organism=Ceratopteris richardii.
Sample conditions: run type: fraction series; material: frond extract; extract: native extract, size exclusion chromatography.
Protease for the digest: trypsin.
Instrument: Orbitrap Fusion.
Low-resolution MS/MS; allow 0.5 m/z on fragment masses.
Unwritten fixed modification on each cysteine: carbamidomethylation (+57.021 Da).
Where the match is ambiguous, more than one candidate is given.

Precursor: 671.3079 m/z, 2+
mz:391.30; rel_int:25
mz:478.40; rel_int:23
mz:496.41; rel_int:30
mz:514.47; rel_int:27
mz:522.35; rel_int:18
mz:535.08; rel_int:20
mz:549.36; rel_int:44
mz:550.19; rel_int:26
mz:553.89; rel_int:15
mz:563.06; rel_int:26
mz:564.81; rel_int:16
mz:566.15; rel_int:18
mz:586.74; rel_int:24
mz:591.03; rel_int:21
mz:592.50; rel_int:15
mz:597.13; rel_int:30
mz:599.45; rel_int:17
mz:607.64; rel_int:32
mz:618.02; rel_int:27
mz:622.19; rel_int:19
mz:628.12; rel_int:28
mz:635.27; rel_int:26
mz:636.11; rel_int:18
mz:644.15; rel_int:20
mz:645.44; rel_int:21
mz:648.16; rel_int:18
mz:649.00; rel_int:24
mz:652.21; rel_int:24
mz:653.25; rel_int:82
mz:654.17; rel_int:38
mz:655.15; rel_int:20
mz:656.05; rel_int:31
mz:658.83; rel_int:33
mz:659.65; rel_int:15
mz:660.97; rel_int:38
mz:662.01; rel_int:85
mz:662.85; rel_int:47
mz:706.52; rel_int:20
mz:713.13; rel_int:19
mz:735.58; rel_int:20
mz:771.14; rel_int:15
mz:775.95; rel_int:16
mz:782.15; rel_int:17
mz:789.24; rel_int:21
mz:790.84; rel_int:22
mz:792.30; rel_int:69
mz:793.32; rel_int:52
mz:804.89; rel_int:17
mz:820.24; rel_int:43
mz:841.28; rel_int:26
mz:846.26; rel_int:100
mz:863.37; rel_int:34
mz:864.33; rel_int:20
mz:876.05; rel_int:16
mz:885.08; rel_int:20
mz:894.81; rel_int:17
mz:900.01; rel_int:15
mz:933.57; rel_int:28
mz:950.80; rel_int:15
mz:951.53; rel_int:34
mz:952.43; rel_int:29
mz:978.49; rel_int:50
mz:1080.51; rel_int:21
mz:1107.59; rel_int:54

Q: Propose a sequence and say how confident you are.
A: SFEDAGWASFPK (0.99)

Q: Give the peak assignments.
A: 391.30: y3; 478.40: y4; 549.36: y5; 735.58: y6; 792.30: y7; 863.37: y8; 978.49: y9; 1107.59: y10; 628.12: y11 2+; 951.53: b9; 1080.51: b10-H2O; 662.01: precursor-H2O 2+

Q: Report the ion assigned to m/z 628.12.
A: The annotation at m/z 628.12 is y11 2+, which stands for the last 11 residues (FEDAGWASFPK), charge 2+.